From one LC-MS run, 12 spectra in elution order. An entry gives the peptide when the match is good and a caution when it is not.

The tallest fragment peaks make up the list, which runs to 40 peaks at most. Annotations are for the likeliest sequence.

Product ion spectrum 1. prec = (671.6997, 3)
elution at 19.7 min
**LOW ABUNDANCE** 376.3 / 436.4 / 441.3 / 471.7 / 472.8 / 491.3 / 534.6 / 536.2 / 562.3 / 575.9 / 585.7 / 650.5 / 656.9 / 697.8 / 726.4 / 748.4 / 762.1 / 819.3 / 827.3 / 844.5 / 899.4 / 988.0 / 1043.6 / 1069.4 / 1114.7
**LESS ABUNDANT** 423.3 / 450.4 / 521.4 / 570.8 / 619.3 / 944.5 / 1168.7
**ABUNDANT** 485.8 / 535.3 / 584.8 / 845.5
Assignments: y1 +K(+229.16) at 376.3 | y2 +D at 491.3 | y3 +A at 562.3 | y4 +G at 619.3 | y5 +E at 748.4 | y6 +P at 845.5 | y6(2+) at 423.3 | y7 +V at 944.5 | y7(2+) at 472.8 | y8 +V at 1043.6 | y9 +A at 1114.7 | b6(2+) at 450.4 | b7(2+) +A at 485.8 | b8(2+) +V at 535.3 | b9 +V at 1168.7 | b9(2+) at 584.8 | b11(2+) +PE at 697.8 | b13(2+) +GA at 762.1 | b14(2+) +D at 819.3
Shortlist: {"(+229.16)-MVSQSHAVVPEGADK(+229.16)": "high"}
Order not fixed by the main ion series: M1-H6

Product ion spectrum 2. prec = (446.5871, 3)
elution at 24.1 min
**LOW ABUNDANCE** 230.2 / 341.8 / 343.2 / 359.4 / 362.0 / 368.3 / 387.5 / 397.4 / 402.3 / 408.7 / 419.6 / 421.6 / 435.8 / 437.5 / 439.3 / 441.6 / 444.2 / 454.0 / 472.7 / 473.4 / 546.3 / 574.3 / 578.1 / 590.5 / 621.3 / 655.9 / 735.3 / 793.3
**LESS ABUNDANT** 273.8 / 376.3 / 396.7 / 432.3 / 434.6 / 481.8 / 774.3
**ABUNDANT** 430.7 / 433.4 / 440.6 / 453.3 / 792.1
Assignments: y1 +K(+229.16) at 376.3 | y2 +G at 433.4 | y3(2+) +I at 273.8 | b3 +(+229.16)-DFE at 621.3 | b4 +N at 735.3 | b4(2+) at 368.3 | b5(2+) +G at 396.7 | b6(2+) +I at 453.3 | b7(2+) +G at 481.8 | b5-H2O at 774.3 | parent-H2O(3+) at 440.6
Shortlist: {"(+229.16)-DFENGIGK(+229.16)": "high"}
Order not fixed by the main ion series: D1-E3

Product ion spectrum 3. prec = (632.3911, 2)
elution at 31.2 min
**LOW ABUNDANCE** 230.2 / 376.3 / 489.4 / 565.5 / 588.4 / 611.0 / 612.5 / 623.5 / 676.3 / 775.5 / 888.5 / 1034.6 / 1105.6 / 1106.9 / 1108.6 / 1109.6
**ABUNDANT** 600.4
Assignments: y1 +K(+229.16) at 376.3 | y2 +L at 489.4 | y3 +V at 588.4 | b4 at 676.3 | b5 +V at 775.5 | b6 +L at 888.5 | parent-H2O(2+) at 623.5
Shortlist: {"(+229.16)-PGEYVLK(+229.16)": "very low", "(+229.16)-GM(+15.99)LEVIK(+229.16)": "very low", "(+229.16)-M(+15.99)EVAVLK(+229.16)": "very low", "(+229.16)-EM(+15.99)AVVLK(+229.16)": "very low"}
The evidence is split between these peptides.

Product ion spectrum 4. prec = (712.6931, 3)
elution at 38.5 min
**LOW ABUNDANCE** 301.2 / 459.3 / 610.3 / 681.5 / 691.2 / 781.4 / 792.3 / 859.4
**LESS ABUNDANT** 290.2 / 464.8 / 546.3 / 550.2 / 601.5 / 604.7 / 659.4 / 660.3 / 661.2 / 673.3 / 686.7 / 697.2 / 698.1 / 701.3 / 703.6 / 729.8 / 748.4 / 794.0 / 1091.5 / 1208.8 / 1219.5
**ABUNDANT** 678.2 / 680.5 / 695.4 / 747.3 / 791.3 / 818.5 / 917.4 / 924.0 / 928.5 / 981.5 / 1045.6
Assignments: y2 +DR at 290.2 | y4 +ME at 550.2 | y5 +Q at 678.2 | y6 +L at 791.3 | y7 +H at 928.5 | y7(2+) at 464.8 | y8 +Y at 1091.5 | y8(2+) at 546.3 | y9 +Q at 1219.5 | y9(2+) at 610.3 | y11(2+) +AV at 695.4 | b5 at 747.3 | b6 +A at 818.5 | b7 +V at 917.4 | b7(2+) at 459.3 | b8 +Q at 1045.6 | b9 +Y at 1208.8 | b9(2+) at 604.7 | b10(2+) +H at 673.3 | b11(2+) +L at 729.8 | b12(2+) +Q at 794.0 | b13(2+) +M at 859.4 | b14(2+) +E at 924.0 | b15(2+) +D at 981.5 | y9-H2O(2+) at 601.5 | b5 13C at 748.4 | y6 13C at 792.3
Shortlist: {"(+229.16)-TLSTDAVQYHLQMEDR": "high"}
Order not fixed by the main ion series: T1-D5

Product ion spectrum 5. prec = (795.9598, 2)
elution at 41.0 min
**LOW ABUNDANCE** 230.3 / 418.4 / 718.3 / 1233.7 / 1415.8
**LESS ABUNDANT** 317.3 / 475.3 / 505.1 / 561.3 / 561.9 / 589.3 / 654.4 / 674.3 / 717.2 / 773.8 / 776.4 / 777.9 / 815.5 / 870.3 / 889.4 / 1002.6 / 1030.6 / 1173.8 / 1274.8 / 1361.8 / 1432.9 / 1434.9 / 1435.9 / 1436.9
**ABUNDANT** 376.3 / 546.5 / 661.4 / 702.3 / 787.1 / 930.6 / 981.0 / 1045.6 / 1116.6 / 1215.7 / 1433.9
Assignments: y1 +K(+229.16) at 376.3 | y3 +AV at 546.5 | y4 +D at 661.4 | y5 +D at 776.4 | y6 +L at 889.4 | y7 +L at 1002.6 | y9 +GN at 1173.8 | y10 +T at 1274.8 | b1 +(+229.16)-S at 317.3 | b2 +T at 418.4 | b4 +GN at 589.3 | b5 +L at 702.3 | b6 +L at 815.5 | b7 +D at 930.6 | b8 +D at 1045.6 | b10 +AV at 1215.7 | a4 at 561.3 | b3 or y2 at 475.3 | b9 or y8 at 1116.6 | parent-H2O(2+) at 787.1
Shortlist: {"(+229.16)-STGNLLDDAVK(+229.16)": "high"}
Order not fixed by the main ion series: G3-N4, A9-V10

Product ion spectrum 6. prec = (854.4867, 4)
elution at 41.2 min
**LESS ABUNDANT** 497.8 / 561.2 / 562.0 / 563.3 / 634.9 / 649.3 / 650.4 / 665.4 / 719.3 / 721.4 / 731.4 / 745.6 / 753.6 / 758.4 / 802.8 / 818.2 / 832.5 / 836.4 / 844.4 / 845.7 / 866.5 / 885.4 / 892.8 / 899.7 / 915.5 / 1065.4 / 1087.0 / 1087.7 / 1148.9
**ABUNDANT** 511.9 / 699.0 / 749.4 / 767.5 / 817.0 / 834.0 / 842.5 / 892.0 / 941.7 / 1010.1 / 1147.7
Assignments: y4 at 719.3 | y6 +PV at 915.5 | y8(2+) +GK(+229.16) at 665.4 | y11(2+) +PQE at 842.5 | y12(2+) +V at 892.0 | y13(2+) +V at 941.7 | y14(2+) +H at 1010.1 | y16(2+) +FQ at 1147.7 | y18(3+) +HV at 844.4 | b7 at 885.4 | b10(2+) +HVF at 634.9 | b11(2+) +Q at 699.0 | b12(2+) +H at 767.5 | b13(2+) +V at 817.0 | b14(2+) +V at 866.5 | b21(3+) at 899.7 | b12-H2O(2+) at 758.4
Shortlist: {"(+229.16)-ATVQGAQHVFQHVVPQEGK(+229.16)PVTNQK(+229.16)": "high"}
Order not fixed by the main ion series: A1-Q7, H8-V9, P15-E17, G18-K19, P20-V21, T22-K25

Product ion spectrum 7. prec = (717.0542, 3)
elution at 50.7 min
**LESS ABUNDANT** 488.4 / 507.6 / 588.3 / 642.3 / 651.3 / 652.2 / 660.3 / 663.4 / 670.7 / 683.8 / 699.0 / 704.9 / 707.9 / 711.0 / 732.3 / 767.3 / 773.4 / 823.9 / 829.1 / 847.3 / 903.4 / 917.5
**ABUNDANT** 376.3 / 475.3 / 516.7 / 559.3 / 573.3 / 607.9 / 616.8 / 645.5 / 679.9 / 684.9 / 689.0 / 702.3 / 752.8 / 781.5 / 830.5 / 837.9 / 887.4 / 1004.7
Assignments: y1 +K(+229.16) at 376.3 | y2 +V at 475.3 | y4 +GL at 645.5 | y5 +G at 702.3 | y6 +A at 773.4 | y7 +G at 830.5 | y8 +S at 917.5 | y9 +S at 1004.7 | y10(2+) +L at 559.3 | b4 at 732.3 | b5 +D at 847.3 | b7(2+) +GA at 488.4 | b8(2+) +G at 516.7 | b9(2+) +L at 573.3 | b10(2+) +S at 616.8 | b11(2+) +S at 660.3 | b12(2+) +G at 689.0 | b14(2+) +AG at 752.8 | b15(2+) +G at 781.5 | b16(2+) +L at 837.9 | b17(2+) +V at 887.4 | b10-H2O(2+) at 607.9 | b11-H2O(2+) at 651.3 | b12-H2O(2+) at 679.9 | b16-H2O(2+) at 829.1 | y3 or y11(2+) at 588.3 | parent-H2O(3+) at 711.0
Shortlist: {"(+229.16)-MFSHDGAGLSSGAGGLVK(+229.16)": "high"}
Order not fixed by the main ion series: M1-H4, G6-A7

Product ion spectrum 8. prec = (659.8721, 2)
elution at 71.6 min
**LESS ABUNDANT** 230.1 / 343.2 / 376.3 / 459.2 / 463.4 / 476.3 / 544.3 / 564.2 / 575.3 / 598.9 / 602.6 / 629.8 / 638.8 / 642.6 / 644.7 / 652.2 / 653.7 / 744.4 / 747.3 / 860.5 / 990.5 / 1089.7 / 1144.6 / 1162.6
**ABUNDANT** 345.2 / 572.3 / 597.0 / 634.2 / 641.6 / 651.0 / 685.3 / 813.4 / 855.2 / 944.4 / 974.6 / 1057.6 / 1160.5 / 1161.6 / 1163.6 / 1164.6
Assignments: y5 at 634.2 | y6 +I at 747.3 | y7 +L at 860.5 | y8 +N at 974.6 | b1 +(+229.16)-D at 345.2 | b2 +N at 459.2 | b3 +L at 572.3 | b4 +I at 685.3 | b5 +Q at 813.4 | b6 +M at 944.4 | b7 +L at 1057.6 | b8 +S at 1144.6 | a3 at 544.3 | parent-H2O(2+) at 651.0
Shortlist: {"(+229.16)-DNLIQMLSR": "high"}
Order not fixed by the main ion series: none

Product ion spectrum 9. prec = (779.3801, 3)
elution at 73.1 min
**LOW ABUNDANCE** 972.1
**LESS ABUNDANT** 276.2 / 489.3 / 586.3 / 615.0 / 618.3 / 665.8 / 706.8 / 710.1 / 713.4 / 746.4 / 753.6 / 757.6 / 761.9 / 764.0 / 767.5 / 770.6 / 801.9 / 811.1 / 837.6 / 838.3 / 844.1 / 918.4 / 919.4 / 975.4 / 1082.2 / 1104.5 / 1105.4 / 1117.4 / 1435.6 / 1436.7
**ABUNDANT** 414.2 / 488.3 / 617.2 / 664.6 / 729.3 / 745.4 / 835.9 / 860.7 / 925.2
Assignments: y2 +TR at 276.2 | y4 +PD at 488.3 | y5 +E at 617.2 | y8 +SDV at 918.4 | b2 +(+229.16)-AL at 414.2 | b5 +PSF at 745.4 | b11(2+) at 710.1 | b12(2+) +S at 753.6 | b13(2+) +D at 811.1 | b14(2+) +V at 860.7 | b15(2+) +E at 925.2 | b13-H2O(2+) at 801.9 | y4 13C at 489.3 | y5 13C at 618.3 | b5 13C at 746.4 | y8 13C at 919.4
Shortlist: {"(+229.16)-ALPSFPTSEC(+57.02)VSDVEPDTR": "fairly high"}
Order not fixed by the main ion series: A1-L2, P3-F5, P6-V11, P16-D17, T18-R19

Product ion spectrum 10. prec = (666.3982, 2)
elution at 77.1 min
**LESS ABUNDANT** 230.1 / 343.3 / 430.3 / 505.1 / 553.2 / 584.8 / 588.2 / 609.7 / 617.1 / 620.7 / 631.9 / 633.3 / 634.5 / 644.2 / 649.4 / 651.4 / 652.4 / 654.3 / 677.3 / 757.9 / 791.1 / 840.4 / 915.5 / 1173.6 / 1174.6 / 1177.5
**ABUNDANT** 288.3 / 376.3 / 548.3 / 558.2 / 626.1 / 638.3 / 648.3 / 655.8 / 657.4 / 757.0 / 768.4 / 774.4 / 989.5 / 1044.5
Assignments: y2 +LR at 288.3 | y5 +LFE at 677.3 | y6 +P at 774.4 | y8 +SQ at 989.5 | b1 +(+229.16)-L at 343.3 | b2 +S at 430.3 | b3 +Q at 558.2 | b5 +PL at 768.4 | b6 +F at 915.5 | b7 +E at 1044.5 | b4-NH3 at 638.3 | parent-H2O(2+) at 657.4
Shortlist: {"(+229.16)-LSQPLFELR": "high"}
Order not fixed by the main ion series: L8-R9

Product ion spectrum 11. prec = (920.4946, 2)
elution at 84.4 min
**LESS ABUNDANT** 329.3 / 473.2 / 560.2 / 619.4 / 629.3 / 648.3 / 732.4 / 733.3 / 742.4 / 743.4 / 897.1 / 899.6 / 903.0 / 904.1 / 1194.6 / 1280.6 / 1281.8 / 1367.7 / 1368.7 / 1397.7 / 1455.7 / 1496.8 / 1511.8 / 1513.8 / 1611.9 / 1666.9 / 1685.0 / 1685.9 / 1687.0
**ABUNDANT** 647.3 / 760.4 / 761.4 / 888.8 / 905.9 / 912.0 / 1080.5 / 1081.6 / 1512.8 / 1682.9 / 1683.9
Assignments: y10 at 1080.5 | y12 +SL at 1280.6 | y13 +S at 1367.7 | y15 +GS at 1511.8 | b1 +(+229.16)-V at 329.3 | b3 +GS at 473.2 | b4 +S at 560.2 | b5 +S at 647.3 | b6 +L at 760.4 | b5-H2O at 629.3 | b6-H2O at 742.4 | a5 at 619.4 | a6 at 732.4 | a12 at 1368.7 | b5 13C at 648.3
Shortlist: {"(+229.16)-VGSSSLPSSSMFVLGR": "fairly high"}
Order not fixed by the main ion series: G2-S3, P7-R16

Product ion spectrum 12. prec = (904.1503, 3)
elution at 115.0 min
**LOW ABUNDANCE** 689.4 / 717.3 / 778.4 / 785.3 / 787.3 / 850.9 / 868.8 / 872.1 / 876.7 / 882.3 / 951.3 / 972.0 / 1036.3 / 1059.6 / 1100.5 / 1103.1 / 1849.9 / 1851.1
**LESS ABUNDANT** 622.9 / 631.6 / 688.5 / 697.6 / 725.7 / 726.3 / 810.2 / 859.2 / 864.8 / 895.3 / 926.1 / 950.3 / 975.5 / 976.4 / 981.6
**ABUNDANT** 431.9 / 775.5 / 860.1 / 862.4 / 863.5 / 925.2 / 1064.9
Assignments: y5 at 862.4 | y5(2+) at 431.9 | y6 +L at 975.5 | b5 at 787.3 | b6 +Y at 950.3 | b11(2+) at 726.3 | b15(2+) at 925.2 | y14-H2O(2+) at 872.1 | b10-H2O(2+) at 688.5 | b13-H2O(2+) at 810.2 | b14-H2O(2+) at 859.2 | y12(2+) or b12(2+) at 775.5 | y5 13C at 863.5 | b6 13C at 951.3 | y6 13C at 976.4
Shortlist: {"(+229.16)-QNMAIYNPTMGVSVLPPYEK(+229.16)": "fairly high"}
Order not fixed by the main ion series: Q1-I5, N7-G11, V12-V14, P16-K20

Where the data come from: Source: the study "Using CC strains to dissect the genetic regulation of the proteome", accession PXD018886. Sample from Mus musculus. Sample conditions: material: liver; strain: Collaborative Cross inbred strains (mixed); mixed: 10 Collaborative Cross mice of both sexes plus pooled reference channel. Proteins were cut into peptides with trypsin. How were the spectra acquired? On Orbitrap Fusion Lumos, using CID. Fragment masses are of low resolution, good to about 0.5 m/z.